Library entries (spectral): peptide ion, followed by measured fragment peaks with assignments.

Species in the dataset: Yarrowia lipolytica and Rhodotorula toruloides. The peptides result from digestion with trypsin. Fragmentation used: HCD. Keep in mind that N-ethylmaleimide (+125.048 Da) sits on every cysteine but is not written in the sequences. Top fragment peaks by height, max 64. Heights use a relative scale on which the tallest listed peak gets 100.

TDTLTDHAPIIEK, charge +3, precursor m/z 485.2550
x=619.342 y=100 (y(11)++), x=551.318 y=74, x=676.855 y=47 (y(12)++), x=590.234 y=44
x=478.912 y=39, x=512.276 y=35 (y(9)++), x=473.237 y=34, x=217.081 y=31 (b(2))
x=404.247 y=31, x=120.080 y=31, x=147.112 y=31 (y(1)), x=599.375 y=29 (y(5))
x=766.452 y=26, x=568.817 y=25 (y(10)++), x=664.401 y=24, x=428.712 y=24
x=189.086 y=21 (a(2)), x=667.850 y=21 (y(12)-H2O++), x=428.210 y=20, x=171.075 y=20
x=765.449 y=20, x=771.320 y=19, x=419.698 y=17, x=333.211 y=15
x=476.236 y=15, x=789.336 y=15, x=129.101 y=15 (y(1)-H2O), x=187.143 y=15 (int TL-CO)
x=1023.544 y=14 (y(9)), x=130.085 y=14 (y(1)-NH3), x=670.413 y=14 (y(6)), x=129.065 y=14
x=276.156 y=13 (y(2)), x=788.338 y=13, x=332.123 y=13, x=610.336 y=13 (y(11)-H2O++)
x=110.070 y=12 (Imm-H), x=457.579 y=12, x=432.256 y=11, x=474.266 y=11
x=383.671 y=11 (b(7)-H2O++), x=258.144 y=11 (y(2)-H2O), x=770.323 y=11, x=442.707 y=11
x=315.202 y=10, x=451.905 y=10, x=754.320 y=9, x=136.075 y=9
x=807.470 y=9 (y(7)), x=533.213 y=9, x=350.134 y=9, x=692.303 y=8
x=431.753 y=8, x=178.309 y=8, x=215.138 y=7 (int TL), x=251.102 y=7
x=389.238 y=7 (y(3)), x=288.134 y=7, x=197.127 y=7 (int TL-H2O), x=962.526 y=7
x=169.133 y=7, x=386.160 y=7, x=772.424 y=7, x=372.164 y=7
Match confidence: 0.99

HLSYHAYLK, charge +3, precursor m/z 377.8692
x=586.330 y=100, x=143.117 y=65, x=110.070 y=61 (Imm-H), x=129.101 y=60 (y(1)-H2O)
x=319.655 y=53 (b(5)++), x=355.173 y=36 (b(6)++), x=120.080 y=32, x=147.112 y=18 (y(1))
x=136.075 y=18 (Imm-Y), x=480.749 y=18, x=130.085 y=17 (y(1)-NH3), x=226.117 y=17
x=501.245 y=17 (b(4)), x=305.657 y=16, x=251.149 y=15 (b(2)), x=494.296 y=13 (y(4))
x=483.234 y=12 (b(4)-H2O), x=607.346 y=12, x=357.715 y=12, x=829.447 y=11
x=506.300 y=11, x=244.128 y=11, x=436.704 y=10 (b(7)++), x=422.706 y=9
x=223.154 y=9 (a(2)), x=171.112 y=9, x=505.295 y=9, x=714.426 y=9
x=221.128 y=8, x=260.196 y=8 (y(2)), x=175.118 y=7, x=606.345 y=7
x=235.106 y=7, x=176.106 y=7, x=709.337 y=6 (b(6)), x=441.229 y=6 (y(7)++)
x=293.669 y=6, x=338.182 y=6 (b(3)), x=489.278 y=6, x=207.112 y=6
x=218.149 y=6, x=415.228 y=5, x=272.172 y=5, x=316.180 y=5 (y(5)++)
x=568.320 y=5, x=473.250 y=5 (a(4)), x=317.903 y=5, x=471.744 y=4
x=569.307 y=4, x=319.918 y=4, x=341.175 y=4, x=586.436 y=4
x=423.261 y=4 (y(3)), x=209.090 y=4, x=881.446 y=3 (y(7)), x=290.159 y=3
x=631.362 y=3 (y(5)), x=638.306 y=3 (b(5)), x=455.241 y=3, x=388.158 y=3 (int SYH)
x=404.246 y=3, x=178.324 y=3, x=249.158 y=3, x=313.149 y=3
Match confidence: 0.99

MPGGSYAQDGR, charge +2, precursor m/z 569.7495
x=504.229 y=100 (y(10)++), x=910.400 y=53 (y(9)), x=1007.453 y=30 (y(10)), x=232.138 y=19 (y(2))
x=853.377 y=15 (y(8)), x=546.261 y=12 (y(5)), x=709.325 y=9 (y(6)), x=796.355 y=8 (y(7))
x=201.103 y=7 (a(2)), x=495.222 y=7 (y(10)-H2O++), x=776.321 y=6, x=155.080 y=5 (int PG)
x=212.101 y=4 (int PGG), x=475.225 y=4 (y(4)), x=229.098 y=4 (b(2)), x=178.319 y=4
x=907.358 y=4 (b(9)), x=560.747 y=3 (prec-H2O++), x=347.167 y=3 (y(3)), x=286.120 y=3 (b(3))
x=299.135 y=2 (int PGGS), x=563.236 y=2, x=892.390 y=2 (y(9)-H2O), x=343.141 y=2 (b(4))
x=181.096 y=2, x=504.353 y=2, x=430.173 y=2 (b(5)), x=281.124 y=2
x=561.240 y=2 (prec-NH3++), x=545.741 y=2, x=616.761 y=2, x=550.057 y=2
x=739.802 y=1, x=614.731 y=1, x=175.117 y=1 (y(1)), x=883.446 y=1
x=337.147 y=1, x=584.298 y=1, x=129.101 y=1, x=183.111 y=1
x=136.074 y=1 (Imm-Y), x=111.936 y=1, x=247.601 y=1, x=232.117 y=1
x=110.070 y=1
Match confidence: 0.99